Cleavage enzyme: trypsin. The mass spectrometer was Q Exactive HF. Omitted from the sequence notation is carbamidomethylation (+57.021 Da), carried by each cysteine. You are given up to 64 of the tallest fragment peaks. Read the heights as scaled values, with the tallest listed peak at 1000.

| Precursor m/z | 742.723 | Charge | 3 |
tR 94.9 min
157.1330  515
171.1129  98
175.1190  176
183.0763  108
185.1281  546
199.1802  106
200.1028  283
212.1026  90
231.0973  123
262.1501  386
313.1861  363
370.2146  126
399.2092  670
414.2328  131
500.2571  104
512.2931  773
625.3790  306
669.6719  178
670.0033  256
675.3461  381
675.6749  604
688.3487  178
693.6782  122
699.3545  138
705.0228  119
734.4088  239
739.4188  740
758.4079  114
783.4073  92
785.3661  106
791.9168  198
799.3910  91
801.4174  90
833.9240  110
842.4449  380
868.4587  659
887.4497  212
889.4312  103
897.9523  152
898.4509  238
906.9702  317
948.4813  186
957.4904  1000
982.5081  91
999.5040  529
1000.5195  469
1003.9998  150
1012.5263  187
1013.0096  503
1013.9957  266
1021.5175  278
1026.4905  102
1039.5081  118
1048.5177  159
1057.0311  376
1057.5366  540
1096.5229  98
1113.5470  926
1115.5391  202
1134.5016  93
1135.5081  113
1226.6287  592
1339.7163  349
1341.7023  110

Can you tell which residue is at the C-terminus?
The residue is arginine (R).

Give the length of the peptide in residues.
19 amino acid residues.

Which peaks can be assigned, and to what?
175.12 y1
262.15 y2
399.21 y3
512.29 y4
625.38 y5
739.42 y6
370.21 y6++
868.46 y7
999.50 y8
500.26 y8++
1113.55 y9
1226.63 y10
1339.72 y11
734.41 y12++
791.92 y13++
842.44 y14++
906.97 y15++
957.49 y16++
1021.52 y17++
1057.03 y18++
705.02 y18+++
185.13 b2
313.19 b3
414.23 b4
887.45 b8
1000.52 b9
1096.52 y9-NH3
783.41 y13-NH3++
833.92 y14-NH3++
897.95 y15-H2O++
898.45 y15-NH3++
948.48 y16-H2O++
1013.01 y17-NH3++
1048.52 y18-NH3++
982.51 b9-H2O
157.13 a2
200.10 int. AQ
231.10 int. TE
1057.54 y18++ iso1

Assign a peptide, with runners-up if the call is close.
IAQTETDKLLNMENLLHSR
How sure: 0.99